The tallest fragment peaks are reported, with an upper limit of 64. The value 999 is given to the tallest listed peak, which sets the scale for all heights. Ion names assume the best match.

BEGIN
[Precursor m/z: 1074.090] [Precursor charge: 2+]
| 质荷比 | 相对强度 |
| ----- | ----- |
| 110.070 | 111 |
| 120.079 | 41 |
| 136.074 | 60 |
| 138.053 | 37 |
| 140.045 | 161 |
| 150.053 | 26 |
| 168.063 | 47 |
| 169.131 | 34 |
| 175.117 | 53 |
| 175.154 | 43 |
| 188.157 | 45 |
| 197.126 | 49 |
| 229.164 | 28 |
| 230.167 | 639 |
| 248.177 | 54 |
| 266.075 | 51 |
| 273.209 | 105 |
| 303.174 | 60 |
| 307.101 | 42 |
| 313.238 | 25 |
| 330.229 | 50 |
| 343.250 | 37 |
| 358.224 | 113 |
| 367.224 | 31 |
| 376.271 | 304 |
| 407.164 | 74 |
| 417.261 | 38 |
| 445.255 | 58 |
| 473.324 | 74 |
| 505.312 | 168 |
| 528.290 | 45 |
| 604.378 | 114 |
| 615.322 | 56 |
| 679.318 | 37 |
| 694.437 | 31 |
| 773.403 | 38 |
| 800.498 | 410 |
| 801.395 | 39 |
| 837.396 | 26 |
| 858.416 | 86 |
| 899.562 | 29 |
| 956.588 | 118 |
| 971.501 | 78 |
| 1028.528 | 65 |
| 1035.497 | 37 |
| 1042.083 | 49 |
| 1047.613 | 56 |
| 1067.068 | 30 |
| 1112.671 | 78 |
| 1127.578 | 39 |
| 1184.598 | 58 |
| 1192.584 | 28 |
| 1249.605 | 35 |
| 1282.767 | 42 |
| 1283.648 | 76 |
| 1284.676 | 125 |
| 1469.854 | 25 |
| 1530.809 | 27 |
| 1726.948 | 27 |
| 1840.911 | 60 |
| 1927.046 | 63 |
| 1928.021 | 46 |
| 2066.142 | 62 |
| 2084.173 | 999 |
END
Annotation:
230.17 → cleaved tag
800.50 → y5+
376.27 → y1+
505.31 → y2+
956.59 → y7+
604.38 → y3+
358.22 → b1+
858.42 → b6-CH4SO+
971.50 → b7-CH4SO+
1112.67 → y9+
1028.53 → b8-CH4SO+
445.26 → b2+
615.32 → b4-CH4SO+
330.23 → a1+
1042.08 → precursor-CH4SO++
528.29 → b3-CH4SO+
1282.77 → y11+
801.40 → b5-CH4SO+
417.26 → a2+
679.32 → b4+
1035.50 → b7+
899.56 → y6+
First choice: [+229.1629]-QSM[+15.9949]SWGLGVGVPVVEK[+229.1629]
Probability correct: 99%
PTMs: a TMT 6/10/11-plex tag on the N-terminus, oxidation on M3 and a TMT 6/10/11-plex tag on K16 | Matched intensity: 46% | Bonds covered: 11 of 15 | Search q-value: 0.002 | Source protein: Uncharacterized protein (NEMVEDRAFT_v1g240030, A7RQV5) | Position in protein: 219-234 | Measured neutral mass: 2146.165 Da | Order not fixed by the main ion series: M3-S4, G6-L7, G8-V9, P12-V13

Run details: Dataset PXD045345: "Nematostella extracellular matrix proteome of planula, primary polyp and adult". Material from Nematostella vectensis was analysed. The sample: material: decellularized mesoglea (extracellular matrix). The sample was digested using trypsin. Instrument of acquisition: Q Exactive.